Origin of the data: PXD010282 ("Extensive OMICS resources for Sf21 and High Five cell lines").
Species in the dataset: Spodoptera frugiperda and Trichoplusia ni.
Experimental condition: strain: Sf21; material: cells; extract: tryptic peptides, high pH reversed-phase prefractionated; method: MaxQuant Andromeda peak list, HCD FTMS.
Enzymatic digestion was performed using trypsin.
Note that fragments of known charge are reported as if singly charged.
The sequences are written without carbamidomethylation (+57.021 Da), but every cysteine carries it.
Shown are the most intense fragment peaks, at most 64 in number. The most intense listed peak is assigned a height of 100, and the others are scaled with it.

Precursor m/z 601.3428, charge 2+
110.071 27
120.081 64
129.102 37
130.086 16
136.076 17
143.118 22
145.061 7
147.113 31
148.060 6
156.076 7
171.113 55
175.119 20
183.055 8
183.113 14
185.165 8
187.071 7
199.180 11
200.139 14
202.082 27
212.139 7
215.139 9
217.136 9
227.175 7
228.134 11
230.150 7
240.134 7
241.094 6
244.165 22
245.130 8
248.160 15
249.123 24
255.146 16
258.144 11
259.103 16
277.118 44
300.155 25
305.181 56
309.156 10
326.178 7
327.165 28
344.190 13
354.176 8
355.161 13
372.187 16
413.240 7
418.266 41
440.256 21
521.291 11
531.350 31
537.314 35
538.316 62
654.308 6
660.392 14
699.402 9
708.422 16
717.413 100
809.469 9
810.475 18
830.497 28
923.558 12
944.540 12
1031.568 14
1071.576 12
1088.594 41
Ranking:
  IGSNLGELLGTK [0.99]
Monoisotopic mass: 1200.6714 Da
Mass error: -0.3 ppm
Bonds covered: 11 of 11
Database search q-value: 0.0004
Neutral mass: 1200.671 Da
What each peak is:
y1	147.113
y2	248.160
y3	305.181
y4	418.266
y5	531.350
y6	660.392
y7	717.413
y8	830.497
y9	944.540
y10	1031.568
y11	1088.594
b2	171.113
b3	258.144
b4	372.187
y1-18	129.102
y1-17	130.086
y7-18	699.402
y11-17	1071.576
b3-18	240.134
b4-18	354.176
b4-17	355.161
b7-17	654.308
a2	143.118
a3	230.150
a4	344.190
int. GS	145.061
int. GE	187.071
int. LL-28	199.180
int. NL-28	200.139
int. SN	202.082
int. LL	227.175
int. NL	228.134
int. GSN-18	241.094
int. GSN	259.103
int. LGE	300.155
int. LGEL	413.240